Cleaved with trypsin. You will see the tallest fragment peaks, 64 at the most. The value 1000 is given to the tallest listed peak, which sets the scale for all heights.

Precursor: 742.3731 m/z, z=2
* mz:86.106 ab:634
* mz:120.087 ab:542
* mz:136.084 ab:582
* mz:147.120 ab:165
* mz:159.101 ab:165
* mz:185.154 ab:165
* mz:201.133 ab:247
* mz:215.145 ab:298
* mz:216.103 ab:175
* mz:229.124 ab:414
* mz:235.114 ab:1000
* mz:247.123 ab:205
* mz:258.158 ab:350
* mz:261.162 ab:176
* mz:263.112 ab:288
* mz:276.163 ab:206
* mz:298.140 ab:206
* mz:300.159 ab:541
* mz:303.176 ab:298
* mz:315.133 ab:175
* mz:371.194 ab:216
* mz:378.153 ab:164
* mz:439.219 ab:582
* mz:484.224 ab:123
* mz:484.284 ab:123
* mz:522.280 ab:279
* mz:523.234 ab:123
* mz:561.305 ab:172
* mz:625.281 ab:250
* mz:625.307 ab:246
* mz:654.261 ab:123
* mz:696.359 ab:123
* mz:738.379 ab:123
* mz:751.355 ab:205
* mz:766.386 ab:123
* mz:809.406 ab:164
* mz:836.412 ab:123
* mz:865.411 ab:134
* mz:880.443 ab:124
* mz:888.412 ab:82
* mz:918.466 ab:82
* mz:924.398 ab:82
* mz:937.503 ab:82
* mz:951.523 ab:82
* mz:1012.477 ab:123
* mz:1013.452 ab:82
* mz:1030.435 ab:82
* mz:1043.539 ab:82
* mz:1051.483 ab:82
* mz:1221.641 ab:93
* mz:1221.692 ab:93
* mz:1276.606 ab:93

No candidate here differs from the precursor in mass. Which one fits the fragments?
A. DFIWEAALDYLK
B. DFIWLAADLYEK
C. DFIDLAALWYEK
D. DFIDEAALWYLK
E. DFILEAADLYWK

Chosen: C (DFIDLAALWYEK). For the b and y ions, the match counts are 2 for A, 6 for B, 8 for C, 2 for D and 2 for E.

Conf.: 0.99
Fragment matches:
m/z 235.11: a2
m/z 439.22: y3
m/z 300.16: internal-DLA
m/z 263.11: b2
m/z 625.31: y4
m/z 371.19: internal-DLAA
m/z 276.16: y2
m/z 809.41: y6
m/z 880.44: y7
m/z 738.38: y5
m/z 1221.64: y10